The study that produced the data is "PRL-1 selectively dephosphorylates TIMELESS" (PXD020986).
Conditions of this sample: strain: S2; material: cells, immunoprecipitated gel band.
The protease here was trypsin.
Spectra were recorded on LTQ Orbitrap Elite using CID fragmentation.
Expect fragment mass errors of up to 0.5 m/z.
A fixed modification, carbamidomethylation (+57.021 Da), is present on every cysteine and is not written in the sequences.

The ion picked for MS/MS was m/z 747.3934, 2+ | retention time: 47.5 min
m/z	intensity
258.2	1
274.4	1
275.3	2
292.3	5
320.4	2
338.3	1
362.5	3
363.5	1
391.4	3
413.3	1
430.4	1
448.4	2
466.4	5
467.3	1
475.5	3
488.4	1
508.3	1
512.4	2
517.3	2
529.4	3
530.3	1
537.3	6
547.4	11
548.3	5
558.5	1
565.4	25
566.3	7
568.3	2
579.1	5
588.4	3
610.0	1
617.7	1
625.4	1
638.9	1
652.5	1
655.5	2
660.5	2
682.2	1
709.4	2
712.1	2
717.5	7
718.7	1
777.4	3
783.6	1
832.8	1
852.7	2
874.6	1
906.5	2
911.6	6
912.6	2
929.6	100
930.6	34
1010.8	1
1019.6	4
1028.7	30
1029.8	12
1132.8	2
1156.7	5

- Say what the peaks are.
  929.6 [y8]; 930.6 [y8 isotope]; 1028.7 [y9]; 565.4 [b5]; 1029.8 [y9 isotope]; 547.4 [b5-H2O]; 566.3 [b5 isotope]; 717.5 [y6]; 537.3 [a5]; 911.6 [y8-H2O]; 579.1 [y10++]; 466.4 [b4]; 1156.7 [y10]; 1019.6 [b9]; 777.4 [b7]; 362.5 [y3]; 588.4 [y5]; 475.5 [y4]; 275.3 [y2]; 660.5 [y11++]; 718.7 [y6 isotope]; 467.3 [b4 isotope]; 363.5 [y3 isotope]

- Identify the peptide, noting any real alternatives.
  SSYKVPDEILSQK, probability 99%

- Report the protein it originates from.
  Period circadian protein (per, P07663), residues 375 to 387.

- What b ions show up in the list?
  b4, b5, b7 and b9.

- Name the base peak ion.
  mz=929.6; ion=y8; description=the last 8 residues (PDEILSQK), charge 1+

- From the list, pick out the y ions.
  y2, y3, y4, y5, y6, y8, y9, y10 and y11.